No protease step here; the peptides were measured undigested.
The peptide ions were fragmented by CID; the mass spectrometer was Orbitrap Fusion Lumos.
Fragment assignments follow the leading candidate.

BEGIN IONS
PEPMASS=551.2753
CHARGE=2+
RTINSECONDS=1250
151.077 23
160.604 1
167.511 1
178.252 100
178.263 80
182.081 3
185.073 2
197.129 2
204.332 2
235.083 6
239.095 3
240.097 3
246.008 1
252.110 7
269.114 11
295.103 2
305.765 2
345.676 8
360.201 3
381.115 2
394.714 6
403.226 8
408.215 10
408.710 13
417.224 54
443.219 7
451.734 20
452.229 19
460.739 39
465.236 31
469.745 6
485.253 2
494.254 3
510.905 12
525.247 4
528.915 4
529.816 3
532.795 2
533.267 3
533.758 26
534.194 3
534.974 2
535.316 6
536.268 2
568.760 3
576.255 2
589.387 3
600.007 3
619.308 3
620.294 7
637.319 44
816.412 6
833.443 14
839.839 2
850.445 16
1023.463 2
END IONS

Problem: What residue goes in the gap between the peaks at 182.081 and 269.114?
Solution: Observed 87.033, residue mass 87.032, matched to serine (S).

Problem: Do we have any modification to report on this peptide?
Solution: None to report.

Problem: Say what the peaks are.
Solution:
  182.081 y1
  269.114 y2
  465.236 y4
  850.445 y7
  494.254 y8²⁺
  252.110 b2
  408.215 b3
  536.268 b4
  637.319 b5
  833.443 b7
  417.224 b7²⁺
  460.739 b8²⁺
  485.253 y8-H2O²⁺
  235.083 b2-NH3
  619.308 b5-H2O
  620.294 b5-NH3
  816.412 b7-NH3
  408.710 b7-NH3²⁺
  451.734 b8-H2O²⁺
  452.229 b8-NH3²⁺
  197.129 int PV

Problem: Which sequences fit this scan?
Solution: NHRQTPVSY, confident, 99%

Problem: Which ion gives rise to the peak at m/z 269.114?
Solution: m/z 269.114 is identified as y2, representing the last 2 residues (SY), charge 1+.